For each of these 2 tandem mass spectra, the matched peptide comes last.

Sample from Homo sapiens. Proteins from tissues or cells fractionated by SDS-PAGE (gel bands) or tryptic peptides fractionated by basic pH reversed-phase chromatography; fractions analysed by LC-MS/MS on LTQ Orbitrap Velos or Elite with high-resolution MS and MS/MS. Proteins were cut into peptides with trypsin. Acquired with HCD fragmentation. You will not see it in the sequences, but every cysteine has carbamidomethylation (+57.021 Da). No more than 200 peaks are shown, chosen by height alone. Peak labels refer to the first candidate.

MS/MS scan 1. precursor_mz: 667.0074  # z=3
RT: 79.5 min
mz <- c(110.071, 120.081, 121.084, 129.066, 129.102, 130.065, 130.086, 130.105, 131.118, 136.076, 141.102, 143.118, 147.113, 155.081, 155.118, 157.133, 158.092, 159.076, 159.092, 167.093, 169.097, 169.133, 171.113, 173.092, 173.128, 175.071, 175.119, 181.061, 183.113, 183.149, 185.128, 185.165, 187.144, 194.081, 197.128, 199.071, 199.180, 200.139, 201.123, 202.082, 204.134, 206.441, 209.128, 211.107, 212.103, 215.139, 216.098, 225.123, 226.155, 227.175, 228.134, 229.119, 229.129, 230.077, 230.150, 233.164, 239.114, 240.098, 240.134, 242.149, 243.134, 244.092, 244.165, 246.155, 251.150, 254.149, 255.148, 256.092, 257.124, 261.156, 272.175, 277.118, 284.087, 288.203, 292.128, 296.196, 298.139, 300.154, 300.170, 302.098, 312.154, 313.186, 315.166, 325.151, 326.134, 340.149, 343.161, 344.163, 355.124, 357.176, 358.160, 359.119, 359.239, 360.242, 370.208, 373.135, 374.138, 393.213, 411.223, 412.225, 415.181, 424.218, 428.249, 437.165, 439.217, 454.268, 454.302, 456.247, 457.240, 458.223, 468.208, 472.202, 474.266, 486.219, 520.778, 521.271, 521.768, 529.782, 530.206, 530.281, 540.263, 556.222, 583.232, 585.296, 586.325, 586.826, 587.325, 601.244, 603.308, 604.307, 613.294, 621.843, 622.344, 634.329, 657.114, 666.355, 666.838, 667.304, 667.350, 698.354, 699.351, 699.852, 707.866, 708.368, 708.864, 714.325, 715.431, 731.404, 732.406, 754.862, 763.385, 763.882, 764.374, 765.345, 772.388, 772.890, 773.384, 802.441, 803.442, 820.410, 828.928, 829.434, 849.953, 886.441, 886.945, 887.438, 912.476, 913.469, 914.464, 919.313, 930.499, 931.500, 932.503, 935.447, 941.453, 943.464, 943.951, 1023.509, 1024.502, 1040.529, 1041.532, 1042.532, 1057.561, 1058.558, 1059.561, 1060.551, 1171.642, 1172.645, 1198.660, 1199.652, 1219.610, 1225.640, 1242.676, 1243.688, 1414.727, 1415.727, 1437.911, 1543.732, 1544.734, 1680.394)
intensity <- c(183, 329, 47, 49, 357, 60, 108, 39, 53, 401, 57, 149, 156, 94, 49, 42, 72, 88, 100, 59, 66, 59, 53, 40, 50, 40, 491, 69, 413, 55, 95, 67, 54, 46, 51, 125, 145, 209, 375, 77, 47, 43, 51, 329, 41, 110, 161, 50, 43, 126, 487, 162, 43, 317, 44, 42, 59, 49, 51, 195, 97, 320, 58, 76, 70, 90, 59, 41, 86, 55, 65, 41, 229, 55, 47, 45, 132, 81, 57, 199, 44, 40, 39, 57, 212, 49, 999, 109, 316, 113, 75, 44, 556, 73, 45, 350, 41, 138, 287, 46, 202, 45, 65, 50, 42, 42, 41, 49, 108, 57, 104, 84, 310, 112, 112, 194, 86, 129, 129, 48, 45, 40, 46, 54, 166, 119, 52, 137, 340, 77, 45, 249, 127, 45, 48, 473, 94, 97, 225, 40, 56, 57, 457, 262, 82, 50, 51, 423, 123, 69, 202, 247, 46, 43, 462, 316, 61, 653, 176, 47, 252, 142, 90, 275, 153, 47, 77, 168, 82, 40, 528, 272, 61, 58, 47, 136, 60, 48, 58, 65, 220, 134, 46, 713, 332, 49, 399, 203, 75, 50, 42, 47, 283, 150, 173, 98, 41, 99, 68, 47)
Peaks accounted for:
175.12 → y1
246.16 → y2
359.24 → y3
474.27 → y4
603.31 → y5
731.40 → y6
802.44 → y7
930.50 → y8
1058.56 → y9
529.78 → y9++
1171.64 → y10
586.33 → y10++
1242.68 → y11
621.84 → y11++
941.45 → b8
763.39 → b13++
158.09 → y1-NH3
229.13 → y2-NH3
457.24 → y4-NH3
585.30 → y5-H2O
393.21 → y7-NH3++
913.47 → y8-NH3
1041.53 → y9-NH3
520.78 → y9-H2O++
521.27 → y9-NH3++
754.86 → b13-NH3++
129.10 → a1
300.15 → int. DLA
313.19 → int. ALQ
340.15 → int. DLE-H2O
343.16 → int. NDL
358.16 → int. DLE
370.21 → int. LQQ
472.20 → int. NDLE
130.11 → a1 isotope
344.16 → int. NDL isotope
360.24 → y3 isotope
521.77 → y9-NH3++ isotope
530.28 → y9++ isotope
586.83 → y10++ isotope
587.33 → y10++ 2nd isotope
604.31 → y5 isotope
622.34 → y11++ isotope
732.41 → y6 isotope
763.88 → b13++ isotope
803.44 → y7 isotope
931.50 → y8 isotope
932.50 → y8 2nd isotope
1042.53 → y9-NH3 isotope
1059.56 → y9 isotope
1172.65 → y10 isotope
1243.69 → y11 isotope
Suggested sequence: [Carbamyl]-LNDLEEALQQAKEDLAR - near certain
Modified residues: carbamylation on the N-terminus

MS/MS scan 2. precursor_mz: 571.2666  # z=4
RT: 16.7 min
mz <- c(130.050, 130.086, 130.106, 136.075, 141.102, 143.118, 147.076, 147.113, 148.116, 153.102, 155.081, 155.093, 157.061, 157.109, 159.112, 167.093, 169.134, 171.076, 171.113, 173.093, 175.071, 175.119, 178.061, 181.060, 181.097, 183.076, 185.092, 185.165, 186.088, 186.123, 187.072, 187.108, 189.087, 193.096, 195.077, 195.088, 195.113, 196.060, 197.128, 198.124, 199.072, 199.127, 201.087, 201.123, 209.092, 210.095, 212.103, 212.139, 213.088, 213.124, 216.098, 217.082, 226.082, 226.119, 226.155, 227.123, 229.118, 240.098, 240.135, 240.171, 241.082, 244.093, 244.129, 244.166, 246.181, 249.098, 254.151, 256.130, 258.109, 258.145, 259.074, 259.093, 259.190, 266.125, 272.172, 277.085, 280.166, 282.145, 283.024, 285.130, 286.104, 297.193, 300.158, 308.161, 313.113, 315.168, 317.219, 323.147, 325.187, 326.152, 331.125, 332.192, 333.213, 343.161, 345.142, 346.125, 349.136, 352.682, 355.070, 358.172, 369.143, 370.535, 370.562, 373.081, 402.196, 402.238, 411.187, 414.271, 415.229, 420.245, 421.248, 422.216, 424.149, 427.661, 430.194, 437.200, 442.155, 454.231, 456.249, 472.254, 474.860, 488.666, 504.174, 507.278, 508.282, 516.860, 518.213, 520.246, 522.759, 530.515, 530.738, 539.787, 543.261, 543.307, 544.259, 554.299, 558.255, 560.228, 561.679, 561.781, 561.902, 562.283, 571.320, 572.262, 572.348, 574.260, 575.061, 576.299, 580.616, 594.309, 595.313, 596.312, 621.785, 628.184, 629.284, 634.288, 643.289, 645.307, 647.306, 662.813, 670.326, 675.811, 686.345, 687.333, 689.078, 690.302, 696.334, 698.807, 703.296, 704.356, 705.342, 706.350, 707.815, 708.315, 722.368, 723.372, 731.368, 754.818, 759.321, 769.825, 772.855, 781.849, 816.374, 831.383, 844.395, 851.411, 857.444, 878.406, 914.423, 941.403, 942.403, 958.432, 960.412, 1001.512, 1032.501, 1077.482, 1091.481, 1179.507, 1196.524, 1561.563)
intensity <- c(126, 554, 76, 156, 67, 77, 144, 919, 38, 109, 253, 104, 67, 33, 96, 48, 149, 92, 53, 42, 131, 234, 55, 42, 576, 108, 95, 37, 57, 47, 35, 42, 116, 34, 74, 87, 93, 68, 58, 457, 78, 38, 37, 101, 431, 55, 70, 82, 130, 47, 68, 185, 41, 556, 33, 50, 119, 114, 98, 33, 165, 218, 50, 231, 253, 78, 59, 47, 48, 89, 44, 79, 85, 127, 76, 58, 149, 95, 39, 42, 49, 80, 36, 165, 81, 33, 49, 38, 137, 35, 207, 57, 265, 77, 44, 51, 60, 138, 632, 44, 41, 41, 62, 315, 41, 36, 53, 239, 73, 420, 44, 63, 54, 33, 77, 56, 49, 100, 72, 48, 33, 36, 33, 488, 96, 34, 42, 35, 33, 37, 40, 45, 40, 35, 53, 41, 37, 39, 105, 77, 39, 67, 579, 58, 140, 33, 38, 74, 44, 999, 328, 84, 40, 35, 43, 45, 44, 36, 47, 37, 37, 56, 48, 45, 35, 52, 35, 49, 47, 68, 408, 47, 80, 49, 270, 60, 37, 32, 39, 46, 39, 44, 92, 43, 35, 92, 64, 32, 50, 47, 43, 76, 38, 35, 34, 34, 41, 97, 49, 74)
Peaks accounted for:
147.11 → y1
246.18 → y2
333.21 → y3
420.25 → y4
507.28 → y5
594.31 → y6
722.37 → y7
851.41 → y8
1196.52 → y11
662.81 → y12++
171.08 → b1
958.43 → b8
130.09 → y1-NH3
402.24 → y4-H2O
576.30 → y6-H2O
704.36 → y7-H2O
705.34 → y7-NH3
352.68 → y7-H2O++
1091.48 → y10-H2O
1179.51 → y11-NH3
941.40 → b8-NH3
643.29 → b11-NH3++
707.82 → b12-NH3++
282.15 → int. AVE-H2O
300.16 → int. AVE
345.14 → int. EQS
346.13 → int. SEE
349.14 → int. SSSS
358.17 → int. KND
148.12 → y1 isotope
421.25 → y4 isotope
508.28 → y5 isotope
595.31 → y6 isotope
596.31 → y6 2nd isotope
706.35 → y7-NH3 isotope
708.32 → b12-NH3++ isotope
723.37 → y7 isotope
942.40 → b8-NH3 isotope
Suggested sequence: [Acetyl]-QAVEMKNDKSEEEQSSSSVK - near certain
Modified residues: acetylation on the N-terminus